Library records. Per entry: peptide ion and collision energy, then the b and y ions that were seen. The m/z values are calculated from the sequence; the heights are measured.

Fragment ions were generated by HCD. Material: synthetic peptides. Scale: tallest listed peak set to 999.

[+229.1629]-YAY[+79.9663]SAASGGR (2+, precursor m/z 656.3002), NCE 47
175.1190 (999) y1,
232.1404 (190) y2,
289.1619 (290) y3,
376.1939 (270) y4,
393.2336 (509) b1,
447.2310 (170) y5,
464.2707 (559) b2,
518.2681 (160) y6,
605.3002 (120) y7,
707.3003 (260) b3,
794.3323 (250) b4,
865.3694 (160) b5,
919.3669 (100) y9

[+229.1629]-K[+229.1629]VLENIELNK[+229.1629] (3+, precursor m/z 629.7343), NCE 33
294.2177 (80) b1++,
302.2050 (10) y3++,
343.7519 (150) b2++,
376.2757 (160) y1,
400.2939 (230) b3++,
464.8152 (420) b4++,
490.3187 (450) y2,
521.8367 (849) b5++,
578.3787 (599) b6++,
587.4281 (40) b1,
603.4027 (480) y3,
642.9000 (999) b7++,
686.4965 (30) b2,
699.4421 (230) b8++,
732.4453 (480) y4,
756.4635 (100) b9++,
799.5806 (30) b3,
845.5294 (80) y5,
959.5723 (110) y6,
1042.6661 (60) b5,
1088.6149 (60) y7,
1155.7501 (30) b6,
1201.6990 (30) y8,
1284.7927 (20) b7

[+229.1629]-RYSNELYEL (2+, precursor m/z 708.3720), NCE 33
132.1019 (50) y1,
261.1445 (50) y2,
375.7084 (40) b4++,
386.2713 (30) b1,
424.2078 (40) y3,
440.2297 (659) b5++,
496.7718 (659) b6++,
578.3034 (669) b7++,
636.3667 (10) b3,
642.8247 (999) b8++,
750.4096 (20) b4,
879.4522 (140) b5,
992.5363 (160) b6,
1155.5996 (90) b7,
1284.6422 (30) b8